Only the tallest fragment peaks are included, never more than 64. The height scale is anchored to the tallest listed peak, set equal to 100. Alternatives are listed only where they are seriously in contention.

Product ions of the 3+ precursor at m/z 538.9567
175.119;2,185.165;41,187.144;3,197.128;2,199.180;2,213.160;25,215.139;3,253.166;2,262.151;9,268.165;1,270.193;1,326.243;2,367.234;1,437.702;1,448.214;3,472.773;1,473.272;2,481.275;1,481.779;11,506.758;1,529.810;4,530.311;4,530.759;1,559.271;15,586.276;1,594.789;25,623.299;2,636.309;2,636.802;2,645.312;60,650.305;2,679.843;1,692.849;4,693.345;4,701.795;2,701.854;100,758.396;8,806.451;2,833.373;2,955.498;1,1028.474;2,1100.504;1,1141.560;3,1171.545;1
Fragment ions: y1 +R at 175.119, y2 +S at 262.151, y4 +GE at 448.214, y7 +QQE at 833.373, y9^2 +AR at 530.759, y10^2 +G at 559.271, y11^2 +A at 594.789, y12^2 +T at 645.312, y13^2 +I at 701.854, y14^2 +I at 758.396, b2 +VI at 213.160, b3 +I at 326.243, y10-NH3 at 1100.504, y11-NH3 at 1171.545, y11-NH3^2 at 586.276, y12-H2O^2 at 636.309, y12-NH3^2 at 636.802, y13-H2O^2 at 692.849, y13-NH3^2 at 693.345, a2 at 185.165, IT-CO internal at 187.144, IT-H2O internal at 197.128, IT internal at 215.139
Top candidate: VIITAGARQQEGESR
Chance of being right: 99%
Modifications: none; Chemical formula: C66H115N23O24; Theoretical neutral mass: 1613.8485 Da; Precursor mass error: -0.2 ppm; Matched intensity: 87%; Source protein: L-lactate dehydrogenase A chain (LDHA, P00338); Species: Homo sapiens; Observed mass: 1613.848 Da; Residues whose order the peaks leave open: A7-R8, Q9-E11, G12-E13

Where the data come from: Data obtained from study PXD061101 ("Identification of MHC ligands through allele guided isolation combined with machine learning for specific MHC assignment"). Source organism: Homo sapiens. The study tests how the acetonitrile concentration used to elute MHC class I ligands from C18 cartridges changes which ligands are recovered, including modified peptides and allele-specific ligands. Immunoprecipitated MHC eluates from one cell line lysate were split and eluted with 5%, 20%, 35%, 50% acetonitrile or a sequential mix. The data also support a new MHC class I ligand prediction algorithm. Sample details: strain: LP-1; material: cell line MHC class I immunopeptides; extract: sequential acetonitrile elution (mix). No protease digestion was performed before the peptides were measured. These are HCD spectra acquired on Q Exactive.